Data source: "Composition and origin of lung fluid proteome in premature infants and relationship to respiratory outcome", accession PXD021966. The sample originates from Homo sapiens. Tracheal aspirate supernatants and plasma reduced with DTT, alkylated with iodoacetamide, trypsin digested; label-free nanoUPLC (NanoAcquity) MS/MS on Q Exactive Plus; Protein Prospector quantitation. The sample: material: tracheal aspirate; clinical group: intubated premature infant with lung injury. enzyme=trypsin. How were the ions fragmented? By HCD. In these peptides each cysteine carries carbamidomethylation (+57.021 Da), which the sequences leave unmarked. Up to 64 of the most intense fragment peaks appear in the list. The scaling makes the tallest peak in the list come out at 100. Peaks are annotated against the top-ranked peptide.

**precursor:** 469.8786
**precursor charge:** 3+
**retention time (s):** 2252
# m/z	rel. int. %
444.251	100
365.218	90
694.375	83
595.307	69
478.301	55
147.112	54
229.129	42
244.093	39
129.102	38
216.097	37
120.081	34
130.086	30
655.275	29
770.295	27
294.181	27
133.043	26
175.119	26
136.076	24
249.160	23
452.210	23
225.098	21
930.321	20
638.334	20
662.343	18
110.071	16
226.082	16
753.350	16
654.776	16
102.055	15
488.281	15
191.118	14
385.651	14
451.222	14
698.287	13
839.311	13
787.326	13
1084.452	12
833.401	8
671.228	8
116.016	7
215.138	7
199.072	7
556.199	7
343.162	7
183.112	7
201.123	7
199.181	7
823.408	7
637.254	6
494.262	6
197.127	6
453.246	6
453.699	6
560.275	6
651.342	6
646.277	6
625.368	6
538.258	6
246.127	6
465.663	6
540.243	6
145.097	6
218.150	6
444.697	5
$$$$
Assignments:
y1	147.112
y2	294.181
y3	365.218
y3(2+)	183.112
y4	478.301
y5	638.334
y6	753.350
y9	1084.452
y11(2+)	654.776
b5	540.243
b6	655.275
b7	770.295
b7(2+)	385.651
b8	930.321
b8(2+)	465.663
y1-H2O	129.102
y1-NH3	130.086
y11-NH3(2+)	646.277
b6-H2O	637.254
E immonium	102.055
H immonium	110.071
F immonium	120.081
C(cam) immonium	133.043
Top hit: VSHSEDDCLAFK
Chance of being right: 99%
Modifications: only the fixed ones | Elemental formula: C59H90N16O22S | Theoretical neutral mass: 1406.6136 Da | Cleavages seen: 9 of 11 | Precursor neutral mass: 1406.614 Da | Order not shown by the fragments: S2-H3, S4-E5